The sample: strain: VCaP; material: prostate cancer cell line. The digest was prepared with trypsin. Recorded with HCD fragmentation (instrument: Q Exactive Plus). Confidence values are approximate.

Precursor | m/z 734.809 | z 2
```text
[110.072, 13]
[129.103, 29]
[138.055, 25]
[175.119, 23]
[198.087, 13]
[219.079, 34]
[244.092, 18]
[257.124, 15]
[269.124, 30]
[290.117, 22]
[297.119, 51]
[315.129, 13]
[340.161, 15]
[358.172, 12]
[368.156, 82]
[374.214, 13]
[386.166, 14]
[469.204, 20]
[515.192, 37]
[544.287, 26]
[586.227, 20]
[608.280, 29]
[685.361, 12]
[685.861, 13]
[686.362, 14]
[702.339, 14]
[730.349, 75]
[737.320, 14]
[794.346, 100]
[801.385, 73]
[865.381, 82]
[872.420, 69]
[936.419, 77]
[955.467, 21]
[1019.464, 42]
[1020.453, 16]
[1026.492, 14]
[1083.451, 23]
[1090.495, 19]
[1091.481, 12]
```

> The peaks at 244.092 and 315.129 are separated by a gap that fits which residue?
A difference of 71.037 is observed; it matches alanine (A), residue mass 71.037.

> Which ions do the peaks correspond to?
175.119 = y1, 374.214 = y3, 608.280 = y5, 737.320 = y6, 794.346 = y7, 865.381 = y8, 936.419 = y9, 1083.451 = y10, 244.092 = b3, 315.129 = b4, 386.166 = b5, 730.349 = y7-CH4SO, 801.385 = y8-CH4SO, 872.420 = y9-CH4SO, 1090.495 = y11-CH4SO, 297.119 = b4-H2O, 368.156 = b5-H2O, 469.204 = b6-CH4SO, 515.192 = b6-H2O, 586.227 = b7-H2O, 358.172 = a5, 219.079 = int. AM[Oxidation], 257.124 = int. GGAA, 290.117 = int. AAM[Oxidation]

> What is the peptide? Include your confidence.
EGGAAM[Oxidation]AAGESM[Oxidation]AQR (99%)

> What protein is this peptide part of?
Oligoribonuclease, mitochondrial (REXO2, Q9Y3B8), residues 28 to 42.

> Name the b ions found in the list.
b3, b4 and b5.

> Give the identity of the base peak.
The peak at m/z 794.346 comes from y7, that is, the last 7 residues (GESMAQR), charge 1+.